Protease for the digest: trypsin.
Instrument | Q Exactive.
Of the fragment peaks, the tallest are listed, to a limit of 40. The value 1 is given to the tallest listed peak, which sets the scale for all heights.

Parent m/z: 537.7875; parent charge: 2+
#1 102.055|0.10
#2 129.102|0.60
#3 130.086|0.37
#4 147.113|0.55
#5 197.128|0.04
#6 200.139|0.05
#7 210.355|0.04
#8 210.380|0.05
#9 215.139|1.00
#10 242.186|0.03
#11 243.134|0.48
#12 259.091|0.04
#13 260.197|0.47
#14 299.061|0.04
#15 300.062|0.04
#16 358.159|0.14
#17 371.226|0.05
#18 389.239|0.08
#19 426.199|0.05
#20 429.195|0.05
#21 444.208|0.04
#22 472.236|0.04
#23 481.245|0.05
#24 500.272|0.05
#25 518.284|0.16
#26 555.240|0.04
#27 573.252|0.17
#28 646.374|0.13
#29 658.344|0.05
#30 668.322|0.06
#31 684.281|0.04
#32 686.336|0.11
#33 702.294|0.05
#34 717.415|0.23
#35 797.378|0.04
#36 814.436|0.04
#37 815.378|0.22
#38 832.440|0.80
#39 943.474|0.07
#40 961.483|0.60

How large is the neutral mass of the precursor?
Mass (neutral) 1073.560 Da, computed as (m/z − 1.00728) × 2.

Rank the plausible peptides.
EEKAEDLIK
Reliability: 90%
Other candidates: EEKADELIK [5%]
The peaks leave doubt about the order of one residue pair.

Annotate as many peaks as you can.
m/z 102.055: a1
m/z 129.102: y1-H2O
m/z 130.086: y1-NH3
m/z 147.113: y1
m/z 242.186: y2-H2O
m/z 259.091: b2
m/z 260.197: y2
m/z 358.159: internal-EDL
m/z 429.195: internal-AEDL
m/z 444.208: internal-KAED
m/z 684.281: b6-H2O
m/z 702.294: b6
m/z 815.378: b7

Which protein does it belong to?
Proline-responsive transcriptional activator PutR (putR, P94393), residues 153 to 161.

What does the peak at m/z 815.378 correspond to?
m/z 815.378 is due to b7, that is, the first 7 residues (EEKAEDL), charge 1+.